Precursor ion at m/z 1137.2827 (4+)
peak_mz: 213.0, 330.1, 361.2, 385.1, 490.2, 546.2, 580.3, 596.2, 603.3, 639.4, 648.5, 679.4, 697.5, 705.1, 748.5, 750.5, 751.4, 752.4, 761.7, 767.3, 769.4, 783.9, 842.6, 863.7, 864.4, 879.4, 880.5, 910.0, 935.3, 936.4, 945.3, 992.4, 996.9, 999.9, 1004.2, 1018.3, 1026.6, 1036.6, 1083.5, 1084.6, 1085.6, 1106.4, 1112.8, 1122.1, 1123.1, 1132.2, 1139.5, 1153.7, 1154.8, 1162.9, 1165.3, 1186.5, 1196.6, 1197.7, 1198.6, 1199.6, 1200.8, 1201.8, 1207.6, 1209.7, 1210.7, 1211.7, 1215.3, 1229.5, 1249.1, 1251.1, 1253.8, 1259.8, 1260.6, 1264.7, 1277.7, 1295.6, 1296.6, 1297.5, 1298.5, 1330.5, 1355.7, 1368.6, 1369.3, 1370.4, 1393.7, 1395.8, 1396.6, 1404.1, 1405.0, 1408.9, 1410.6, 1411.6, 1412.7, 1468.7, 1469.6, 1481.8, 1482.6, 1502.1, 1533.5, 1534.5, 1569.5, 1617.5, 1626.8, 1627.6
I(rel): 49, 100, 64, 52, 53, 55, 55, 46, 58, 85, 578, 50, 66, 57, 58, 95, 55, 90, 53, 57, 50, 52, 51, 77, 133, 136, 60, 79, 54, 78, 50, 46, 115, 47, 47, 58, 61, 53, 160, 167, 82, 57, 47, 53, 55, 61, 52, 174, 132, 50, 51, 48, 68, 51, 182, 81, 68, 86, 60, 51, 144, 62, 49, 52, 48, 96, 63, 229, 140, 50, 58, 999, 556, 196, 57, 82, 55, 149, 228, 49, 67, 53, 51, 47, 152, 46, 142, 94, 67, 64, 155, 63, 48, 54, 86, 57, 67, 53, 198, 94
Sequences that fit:
* KLKPESMYETWEDDMDGIHIVAFAEEADPDGFEFLETLK [0.99]
Error: +2.1 ppm | Share of listed intensity explained: 46% | Cleavages seen: 18 of 38 | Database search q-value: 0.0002 | From protein: Calsequestrin-1 (CASQ1, P31415) | Protein positions: 266-304 | Taxon: Homo sapiens | Measured neutral mass: 4545.102 Da | Order not shown by the fragments: K1-T10, W11-D16, G17-H19, I20-V21, A22-F23, T37-K39
Annotation: {"361.2": "y3", "490.2": "y4", "603.3": "y5", "648.5": "y11(2+)", "750.5": "y6", "751.4": "y6 isotope", "879.4": "y7", "880.5": "y7 isotope", "999.9": "b16(2+)", "1026.6": "y8", "1083.5": "y9", "1084.6": "b28(3+)", "1153.7": "b19(2+)", "1198.6": "y10", "1199.6": "y10 isotope", "1207.6": "b10", "1259.8": "b21(2+)", "1277.7": "y11-H2O", "1295.6": "y11", "1296.6": "y11 isotope", "1368.6": "b23(2+)", "1404.1": "b24(2+)", "1410.6": "y12", "1411.6": "y12 isotope", "1468.7": "b25(2+)", "1481.8": "y13", "1482.6": "y13 isotope", "1533.5": "b26(2+)"}

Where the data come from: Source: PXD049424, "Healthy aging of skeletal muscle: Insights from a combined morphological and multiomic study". Species: Homo sapiens. Recorded for this sample: material: skeletal muscle biopsy; clinical group: healthy (no neuromuscular disorder); extract: whole tissue protein lysate, tryptic digest. The enzyme used for digestion was trypsin. Acquisition: HCD on Orbitrap Fusion Lumos. Fragments were measured at unit resolution, so match them within 0.5 m/z.